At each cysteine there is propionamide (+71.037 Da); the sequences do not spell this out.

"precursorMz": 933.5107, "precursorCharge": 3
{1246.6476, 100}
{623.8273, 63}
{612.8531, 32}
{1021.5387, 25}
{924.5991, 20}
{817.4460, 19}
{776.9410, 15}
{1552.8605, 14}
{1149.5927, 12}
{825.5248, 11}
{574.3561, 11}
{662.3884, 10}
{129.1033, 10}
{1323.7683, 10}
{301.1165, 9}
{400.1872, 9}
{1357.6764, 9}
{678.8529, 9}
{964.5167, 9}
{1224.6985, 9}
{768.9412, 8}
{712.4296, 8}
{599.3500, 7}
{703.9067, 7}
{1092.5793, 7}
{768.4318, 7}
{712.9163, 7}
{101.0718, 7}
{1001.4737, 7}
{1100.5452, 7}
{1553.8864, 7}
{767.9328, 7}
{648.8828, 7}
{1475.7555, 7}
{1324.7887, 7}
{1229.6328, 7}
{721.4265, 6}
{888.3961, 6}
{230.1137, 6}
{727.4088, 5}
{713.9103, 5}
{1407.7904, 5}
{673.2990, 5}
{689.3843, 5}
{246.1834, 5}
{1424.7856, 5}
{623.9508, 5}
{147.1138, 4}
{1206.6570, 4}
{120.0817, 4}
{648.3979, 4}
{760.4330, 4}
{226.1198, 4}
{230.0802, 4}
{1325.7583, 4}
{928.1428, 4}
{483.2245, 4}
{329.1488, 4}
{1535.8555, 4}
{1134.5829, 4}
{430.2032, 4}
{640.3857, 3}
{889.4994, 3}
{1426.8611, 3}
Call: KKNLDLLVANDVTQPGAGFGADTNIVK (0.99)
Mods: none
Monoisotopic mass: 2797.4974 Da
Precursor error: +4.6 ppm
Bond coverage: 19 of 26
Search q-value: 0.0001
From protein: Coenzyme A biosynthesis bifunctional protein CoaBC (coaBC, A0A1M6BQP6)
Position in protein: 340-366
Order not fixed by the main ion series: N3-D5, A9-D11, T23-I25
Matched peaks: 101.07 Imm-Q | 120.08 Imm-F | 129.10 b2++ | 147.11 y1 | 226.12 internal-QP | 230.08 internal-ND | 230.11 internal-TQ | 246.18 y2 | 301.12 internal-AND | 329.15 internal-NDV | 400.19 internal-VAND | 574.36 y5 | 599.35 b5 | 612.85 b11++ | 623.83 y13++ | 662.39 b12++ | 678.85 y14-H2O++ | 689.38 y6 | 703.91 b13-H2O++ | 712.43 b6 | 712.92 b13++ | 760.43 y7 | 767.93 b14-H2O++ | 768.43 b14-NH3++ | 776.94 b14++ | 817.45 y8 | 825.52 b7 | 889.50 b17++ | 924.60 b8 | 964.52 y9 | 1021.54 y10 | 1092.58 y11 | 1149.59 y12 | 1224.70 b11 | 1229.63 y13-NH3 | 1246.65 y13 | 1323.77 b12 | 1357.68 y14-NH3 | 1407.79 b13-NH3 | 1475.76 y15 | 1535.86 b14-NH3 | 1552.86 b14

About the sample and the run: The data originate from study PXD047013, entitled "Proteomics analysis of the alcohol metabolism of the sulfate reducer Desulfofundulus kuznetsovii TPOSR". The sample under study is from Desulfofundulus sp. TPOSR. Recorded for this sample: strain: TPOSR (DSM 110707); genome: GCF_011393055.1; material: cells; treatment: lactate (20 mM) as electron donor; time: mid-exponential phase. The digestion used trypsin. Spectra from Orbitrap Exploris 480, fragmentation method HCD.